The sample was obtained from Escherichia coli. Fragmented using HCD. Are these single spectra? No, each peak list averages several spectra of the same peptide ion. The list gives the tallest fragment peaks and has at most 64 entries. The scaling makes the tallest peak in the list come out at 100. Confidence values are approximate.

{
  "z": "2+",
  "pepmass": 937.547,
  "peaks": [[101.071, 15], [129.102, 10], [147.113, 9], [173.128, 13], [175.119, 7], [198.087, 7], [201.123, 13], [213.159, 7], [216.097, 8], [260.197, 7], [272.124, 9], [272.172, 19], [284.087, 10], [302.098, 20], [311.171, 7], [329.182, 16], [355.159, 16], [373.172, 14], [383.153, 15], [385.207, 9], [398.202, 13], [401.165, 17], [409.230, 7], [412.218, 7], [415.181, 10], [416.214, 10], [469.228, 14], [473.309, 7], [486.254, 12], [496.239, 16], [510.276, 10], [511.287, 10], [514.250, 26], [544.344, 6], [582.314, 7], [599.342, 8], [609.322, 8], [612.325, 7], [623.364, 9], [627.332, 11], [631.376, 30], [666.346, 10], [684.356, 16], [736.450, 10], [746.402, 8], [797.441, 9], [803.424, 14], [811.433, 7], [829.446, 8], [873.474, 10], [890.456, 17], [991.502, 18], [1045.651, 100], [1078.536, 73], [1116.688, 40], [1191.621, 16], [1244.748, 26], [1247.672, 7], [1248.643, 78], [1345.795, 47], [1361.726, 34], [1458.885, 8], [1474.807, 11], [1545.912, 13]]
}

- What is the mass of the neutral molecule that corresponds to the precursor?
  1873.079 Da, obtained as 2 × (m/z − 1.00728).

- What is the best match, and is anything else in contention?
  TVQSLTQAPVILLTHPR
Conf.: 0.99
Runners-up: nothing close

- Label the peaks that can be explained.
  imm. Q 101.07 | a2 173.13 | y1 175.12 | b2 201.12 | y2 272.17 | b3-H2O 311.17 | b3 329.18 | b4-H2O 398.20 | y3 409.23 | b4 416.21 | y4 510.28 | b5-H2O 511.29 | y5 623.36 | y6 736.45 | b8-H2O 811.43 | b8 829.45 | y9 1045.65 | y10 1116.69 | y11 1244.75 | y12 1345.80 | y13 1458.89 | y14 1545.91